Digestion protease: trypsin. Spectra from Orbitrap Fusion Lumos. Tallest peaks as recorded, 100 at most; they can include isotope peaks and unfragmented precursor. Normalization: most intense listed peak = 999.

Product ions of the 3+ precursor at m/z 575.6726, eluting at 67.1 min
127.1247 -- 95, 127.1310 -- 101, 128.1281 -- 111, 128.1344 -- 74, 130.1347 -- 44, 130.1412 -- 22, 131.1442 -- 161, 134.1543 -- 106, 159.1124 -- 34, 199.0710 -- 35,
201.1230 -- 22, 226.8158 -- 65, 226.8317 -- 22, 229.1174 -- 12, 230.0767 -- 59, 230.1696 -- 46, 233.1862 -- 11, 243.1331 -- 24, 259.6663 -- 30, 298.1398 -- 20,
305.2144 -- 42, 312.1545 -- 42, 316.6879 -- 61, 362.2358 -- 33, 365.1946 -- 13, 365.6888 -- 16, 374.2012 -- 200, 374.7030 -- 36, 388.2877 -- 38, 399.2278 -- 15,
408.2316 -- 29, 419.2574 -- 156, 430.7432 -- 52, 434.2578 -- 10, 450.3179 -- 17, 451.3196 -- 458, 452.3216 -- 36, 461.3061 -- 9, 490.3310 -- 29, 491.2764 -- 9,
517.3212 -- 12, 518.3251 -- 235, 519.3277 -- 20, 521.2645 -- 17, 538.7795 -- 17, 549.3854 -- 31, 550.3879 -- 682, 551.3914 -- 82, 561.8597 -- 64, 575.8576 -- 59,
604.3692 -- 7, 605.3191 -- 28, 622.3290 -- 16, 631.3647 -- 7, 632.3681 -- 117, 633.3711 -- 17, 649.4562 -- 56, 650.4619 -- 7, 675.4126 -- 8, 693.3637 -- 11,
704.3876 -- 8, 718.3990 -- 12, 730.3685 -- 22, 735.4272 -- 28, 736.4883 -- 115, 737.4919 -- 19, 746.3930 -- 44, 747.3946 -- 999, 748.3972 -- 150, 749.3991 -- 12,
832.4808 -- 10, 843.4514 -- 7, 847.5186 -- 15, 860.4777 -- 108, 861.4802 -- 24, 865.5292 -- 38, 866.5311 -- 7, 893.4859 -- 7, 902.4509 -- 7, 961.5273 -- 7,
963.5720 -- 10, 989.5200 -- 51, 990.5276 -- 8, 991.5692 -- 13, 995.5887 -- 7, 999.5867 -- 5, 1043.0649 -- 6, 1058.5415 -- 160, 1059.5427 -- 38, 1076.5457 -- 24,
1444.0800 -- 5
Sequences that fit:
1. [TMTpro]-GGVNDLESVVK[TMTpro], probability 99%
Modified residues: a TMTpro tag on the N-terminus and a TMTpro tag on K11
Molecular formula: C63[13C]14H131N15[15N]4O24
Monoisotopic mass: 1723.9965 Da
Error: -0.3 ppm
Intensity explained: 79%
Backbone bonds with an ion: 10 of 10
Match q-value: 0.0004
Precursor neutral mass: 1723.996 Da
Order not fixed by the main ion series: none
Peak annotations:
127.12 → reporter ion
127.13 → reporter ion
128.13 → reporter ion
128.13 → reporter ion
130.13 → reporter ion
130.14 → reporter ion
131.14 → reporter ion
134.15 → reporter ion
201.12 → int(DL-CO)
229.12 → int(DL)
230.08 → int(ND)
243.13 → int(LE)
305.21 → tag ion
362.24 → b1
419.26 → b2
451.32 → y1
452.32 → y1 isotope
490.33 → a3
518.33 → b3
519.33 → b3 isotope
550.39 → y2
551.39 → y2 isotope
604.37 → a4
632.37 → b4
633.37 → b4 isotope
649.46 → y3
650.46 → y3 isotope
730.37 → b5-NH3
736.49 → y4
737.49 → y4 isotope
747.39 → b5
748.40 → b5 isotope
749.40 → b5 2nd isotope
832.48 → a6
843.45 → b6-NH3
847.52 → y5-H2O
860.48 → b6
861.48 → b6 isotope
865.53 → y5
866.53 → y5 isotope
961.53 → a7
989.52 → b7
990.53 → b7 isotope
1058.54 → b8-H2O
1059.54 → b8-H2O isotope
1076.55 → b8
Likely also present: [TMTpro]-DANVESLAFATGAR, 3+, precursor 575.98. Ions: b2 491.28, b3 605.32, y6 622.33, y7 693.36, b4 704.39, y9 893.49